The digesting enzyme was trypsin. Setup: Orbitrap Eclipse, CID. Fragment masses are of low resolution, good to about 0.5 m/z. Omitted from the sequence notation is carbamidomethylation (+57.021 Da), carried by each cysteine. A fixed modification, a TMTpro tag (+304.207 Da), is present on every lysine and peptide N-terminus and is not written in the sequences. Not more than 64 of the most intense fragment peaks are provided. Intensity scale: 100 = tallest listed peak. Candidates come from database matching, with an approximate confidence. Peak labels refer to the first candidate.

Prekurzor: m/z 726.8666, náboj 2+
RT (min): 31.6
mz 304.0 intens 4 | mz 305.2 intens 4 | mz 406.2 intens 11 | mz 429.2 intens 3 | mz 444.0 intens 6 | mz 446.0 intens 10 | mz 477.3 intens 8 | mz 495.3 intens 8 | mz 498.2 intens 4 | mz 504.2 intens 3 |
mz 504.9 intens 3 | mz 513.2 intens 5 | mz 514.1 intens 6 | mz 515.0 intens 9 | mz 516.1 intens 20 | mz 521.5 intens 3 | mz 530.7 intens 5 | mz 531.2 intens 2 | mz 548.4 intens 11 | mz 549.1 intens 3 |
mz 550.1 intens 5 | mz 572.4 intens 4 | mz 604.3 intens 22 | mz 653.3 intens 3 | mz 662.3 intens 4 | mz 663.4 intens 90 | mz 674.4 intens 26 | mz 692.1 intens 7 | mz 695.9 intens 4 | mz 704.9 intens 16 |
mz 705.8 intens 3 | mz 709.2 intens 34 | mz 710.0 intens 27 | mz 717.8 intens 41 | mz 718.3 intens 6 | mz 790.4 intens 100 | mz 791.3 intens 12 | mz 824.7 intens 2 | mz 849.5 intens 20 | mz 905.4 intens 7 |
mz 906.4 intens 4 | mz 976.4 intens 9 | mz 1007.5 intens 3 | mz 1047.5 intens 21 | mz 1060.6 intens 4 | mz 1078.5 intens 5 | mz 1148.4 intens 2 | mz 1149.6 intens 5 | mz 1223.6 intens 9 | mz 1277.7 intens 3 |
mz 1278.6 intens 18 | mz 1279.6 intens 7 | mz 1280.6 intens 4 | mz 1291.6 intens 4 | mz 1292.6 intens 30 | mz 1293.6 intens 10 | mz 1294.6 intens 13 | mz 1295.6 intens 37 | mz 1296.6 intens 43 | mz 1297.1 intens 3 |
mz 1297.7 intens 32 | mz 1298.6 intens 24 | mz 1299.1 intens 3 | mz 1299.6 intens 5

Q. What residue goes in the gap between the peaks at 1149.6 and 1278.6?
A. With a residue mass of 129.0, glutamate (E) matches the gap of 129.0.

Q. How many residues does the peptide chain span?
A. 12 residues long.

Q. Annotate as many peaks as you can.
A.
304.0  y2
604.3  y6
790.4  y8
905.4  y9
976.4  y10
1047.5  y11
406.2  b1
477.3  b2
548.4  b3
663.4  b4
849.5  b6
906.4  b7
1007.5  b8
1078.5  b9
1149.6  b10
1278.6  b11
429.2  y4-NH3
1060.6  b9-H2O
717.8  parent-H2O 2+
791.3  y8 iso1
1279.6  b11 iso1

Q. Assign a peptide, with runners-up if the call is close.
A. TAADGEGTAAER [99%]

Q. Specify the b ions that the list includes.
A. b1, b2, b3, b4, b6, b7, b8, b9, b10 and b11.

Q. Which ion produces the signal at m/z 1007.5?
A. The peak at m/z 1007.5 is b8: the first 8 residues (TAADGEGT), charge 1+.

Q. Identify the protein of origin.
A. Transcriptional regulator, TetR family (KY5_1563c, A0A291Q4D3), residues 85 to 96.